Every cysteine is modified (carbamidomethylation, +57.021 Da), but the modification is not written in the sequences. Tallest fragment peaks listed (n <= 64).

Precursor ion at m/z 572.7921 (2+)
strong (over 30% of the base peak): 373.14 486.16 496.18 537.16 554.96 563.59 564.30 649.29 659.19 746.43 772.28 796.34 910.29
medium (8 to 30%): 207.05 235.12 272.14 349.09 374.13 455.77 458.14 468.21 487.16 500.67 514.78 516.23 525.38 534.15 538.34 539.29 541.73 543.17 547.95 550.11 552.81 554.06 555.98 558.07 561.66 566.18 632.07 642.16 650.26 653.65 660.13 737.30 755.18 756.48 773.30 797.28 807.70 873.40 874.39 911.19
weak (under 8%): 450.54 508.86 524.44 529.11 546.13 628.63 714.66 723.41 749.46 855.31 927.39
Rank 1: AYNFYITPR
Chance of being right: 0.99
Could also be: none
Calculated monoisotopic mass: 1143.5713 Da; Mass error: -1.4 ppm; Intensity explained: 60%; Bond coverage: 7 of 8; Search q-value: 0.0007; Observed mass: 1143.570 Da; Residues the ladder does not order: P8-R9
Annotated peaks: 207.05 is a2, 235.12 is b2, 272.14 is y2, 349.09 is b3, 373.14 is y3, 374.13 is y3 M+1, 455.77 is y7^2, 486.16 is y4, 487.16 is y4 M+1, 496.18 is b4, 537.16 is y8^2, 563.59 is precursor-H2O^2, 642.16 is b5-NH3, 649.29 is y5, 650.26 is y5 M+1, 659.19 is b5, 660.13 is b5 M+1, 755.18 is b6-NH3, 772.28 is b6, 773.30 is b6 M+1, 796.34 is y6, 797.28 is y6 M+1, 855.31 is b7-H2O, 873.40 is b7, 874.39 is b7 M+1, 910.29 is y7, 911.19 is y7 M+1

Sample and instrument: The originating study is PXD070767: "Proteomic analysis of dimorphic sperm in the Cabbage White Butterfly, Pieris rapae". The sample is from Pieris rapae rapae. The sample: health: wild-caught adult male. The proteins underwent trypsin digestion. Instrument: Orbitrap Fusion Lumos (fragmentation by CID). Low-resolution MS/MS; allow 0.5 m/z on fragment masses.